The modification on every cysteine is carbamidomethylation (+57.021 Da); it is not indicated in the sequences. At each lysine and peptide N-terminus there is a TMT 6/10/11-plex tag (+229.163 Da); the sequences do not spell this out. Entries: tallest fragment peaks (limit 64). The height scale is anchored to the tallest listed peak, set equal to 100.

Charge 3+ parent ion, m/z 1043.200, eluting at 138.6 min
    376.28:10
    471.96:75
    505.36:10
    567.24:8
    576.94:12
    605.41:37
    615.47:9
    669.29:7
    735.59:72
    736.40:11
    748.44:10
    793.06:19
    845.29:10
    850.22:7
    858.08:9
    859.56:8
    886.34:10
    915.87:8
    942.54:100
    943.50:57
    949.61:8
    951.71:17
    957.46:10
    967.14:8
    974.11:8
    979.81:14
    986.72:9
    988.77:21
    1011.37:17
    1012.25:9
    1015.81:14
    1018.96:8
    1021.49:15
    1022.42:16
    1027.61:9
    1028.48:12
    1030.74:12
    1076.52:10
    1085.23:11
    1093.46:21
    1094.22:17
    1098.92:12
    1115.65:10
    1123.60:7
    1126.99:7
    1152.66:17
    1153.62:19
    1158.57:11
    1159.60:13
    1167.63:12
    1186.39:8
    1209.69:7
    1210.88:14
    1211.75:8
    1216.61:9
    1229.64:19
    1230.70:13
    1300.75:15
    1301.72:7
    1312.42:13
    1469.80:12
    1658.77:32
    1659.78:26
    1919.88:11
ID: YLYSASMLAAENDPYGPLPPGWEK 0.99
Elemental formula: C140[13C]8H217N29[15N]2O41S
Theoretical neutral mass: 3126.5778 Da
Backbone bonds with an ion: 13 of 23
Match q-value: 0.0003
Protein: NEDD4-like E3 ubiquitin-protein ligase WWP1 (WWP1, Q9H0M0)
Residues whose order the peaks leave open: Y1-Y3, S4-L8, P14-Y15, P17-L18, G21-W22
Peaks accounted for:
376.28 → y1
471.96 → y6^2
505.36 → y2
576.94 → y8^2
605.41 → y9^2
615.47 → b9^2
669.29 → b3
735.59 → y11^2
748.44 → y4
793.06 → y12^2
850.22 → y13^2
942.54 → y6
943.50 → y6 isotope
988.77 → b16^2
1027.61 → b7-18
1093.46 → b18^2
1152.66 → y8
1158.57 → b8
1209.69 → y9
1229.64 → b9
1230.70 → b9 isotope
1300.75 → b10
1301.72 → b10 isotope
1312.42 → b22^2
1469.80 → y11
1658.77 → b13
1659.78 → b13 isotope

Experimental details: Sample from Homo sapiens. enzyme=trypsin. Recorded with CID fragmentation (instrument: Orbitrap Fusion Lumos). The fragment scans are low resolution (about ±0.5 m/z).